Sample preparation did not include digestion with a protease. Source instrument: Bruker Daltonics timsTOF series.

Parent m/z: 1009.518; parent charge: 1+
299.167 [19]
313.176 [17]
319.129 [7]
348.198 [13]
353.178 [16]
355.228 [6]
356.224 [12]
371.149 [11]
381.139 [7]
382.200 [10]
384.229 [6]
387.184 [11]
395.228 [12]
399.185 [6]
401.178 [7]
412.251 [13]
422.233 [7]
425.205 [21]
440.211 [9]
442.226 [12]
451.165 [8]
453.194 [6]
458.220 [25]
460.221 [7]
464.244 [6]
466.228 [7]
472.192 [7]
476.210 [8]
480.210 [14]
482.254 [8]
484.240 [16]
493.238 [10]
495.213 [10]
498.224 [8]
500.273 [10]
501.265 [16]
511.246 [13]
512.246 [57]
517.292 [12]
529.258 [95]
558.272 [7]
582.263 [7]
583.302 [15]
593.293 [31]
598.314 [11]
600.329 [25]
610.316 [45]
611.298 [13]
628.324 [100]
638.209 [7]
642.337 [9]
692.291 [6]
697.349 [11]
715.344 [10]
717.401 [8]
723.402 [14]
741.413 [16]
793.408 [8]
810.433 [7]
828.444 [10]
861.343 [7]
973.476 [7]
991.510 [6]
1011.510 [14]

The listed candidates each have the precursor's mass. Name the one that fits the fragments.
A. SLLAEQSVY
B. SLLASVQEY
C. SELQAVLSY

C.

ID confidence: 0.99
Ions assigned: [(382.200, "y3+"), (458.220, "b4+"), (529.258, "b5+"), (628.324, "b6+"), (741.413, "b7+"), (828.444, "b8+"), (440.211, "b4-H2O+"), (511.246, "b5-H2O+"), (512.246, "b5-NH3+"), (610.316, "b6-H2O+"), (611.298, "b6-NH3+"), (723.402, "b7-H2O+"), (810.433, "b8-H2O+"), (501.265, "a5+"), (600.329, "a6+"), (991.510, "p-H2O+"), (299.167, "int(QAV)"), (412.251, "int(LQAV)"), (442.226, "int(ELQA)")]